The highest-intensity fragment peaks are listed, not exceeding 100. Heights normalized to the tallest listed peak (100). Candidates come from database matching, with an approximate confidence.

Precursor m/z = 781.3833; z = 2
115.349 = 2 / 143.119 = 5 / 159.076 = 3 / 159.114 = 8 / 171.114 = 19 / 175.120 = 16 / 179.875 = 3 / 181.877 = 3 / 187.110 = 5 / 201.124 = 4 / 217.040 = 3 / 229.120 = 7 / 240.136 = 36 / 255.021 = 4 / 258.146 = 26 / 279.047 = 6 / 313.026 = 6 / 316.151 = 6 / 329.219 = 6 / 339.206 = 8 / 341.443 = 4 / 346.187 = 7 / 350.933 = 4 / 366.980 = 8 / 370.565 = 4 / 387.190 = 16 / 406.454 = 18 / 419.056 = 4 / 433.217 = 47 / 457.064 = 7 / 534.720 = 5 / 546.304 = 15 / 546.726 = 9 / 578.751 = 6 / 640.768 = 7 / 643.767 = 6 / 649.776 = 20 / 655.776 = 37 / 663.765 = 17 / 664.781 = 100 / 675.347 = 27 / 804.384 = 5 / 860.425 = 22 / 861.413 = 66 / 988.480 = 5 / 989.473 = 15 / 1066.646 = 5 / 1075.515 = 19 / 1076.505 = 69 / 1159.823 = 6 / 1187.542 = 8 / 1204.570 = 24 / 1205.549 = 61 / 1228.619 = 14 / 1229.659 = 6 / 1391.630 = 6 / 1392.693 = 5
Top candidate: VASVESQGQ[Deamidated]EISGNR
P(correct): 98%
Formula: C62H104N20O27 | Error: +9.0 ppm | Intensity explained: 54% | Cleavages seen: 12 of 14 | Source protein: Myomegalin (PDE4DIP, Q5VU43) | Protein's organism: Homo sapiens | Measured neutral mass: 1560.752 Da | Order not shown by the fragments: V1-A2, G13-N14
Peak assignments:
m/z 175.120: y1
m/z 346.187: y3
m/z 433.217: y4
m/z 546.304: y5
m/z 675.347: y6
m/z 804.384: y7
m/z 861.413: y8
m/z 989.473: y9
m/z 1076.505: y10
m/z 1205.549: y11
m/z 171.114: b2
m/z 258.146: b3
m/z 1187.542: y11-H2O
m/z 240.136: b3-H2O
m/z 339.206: b4-H2O
m/z 143.119: a2
m/z 159.076: int AS
m/z 159.114: int SV-CO
m/z 187.110: int SV
m/z 201.124: int IS
m/z 229.120: int VE
m/z 316.151: int SVE
m/z 387.190: int ASVE

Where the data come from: The origin of the sample is Homo sapiens. Enzyme: trypsin. Fragmentation | HCD.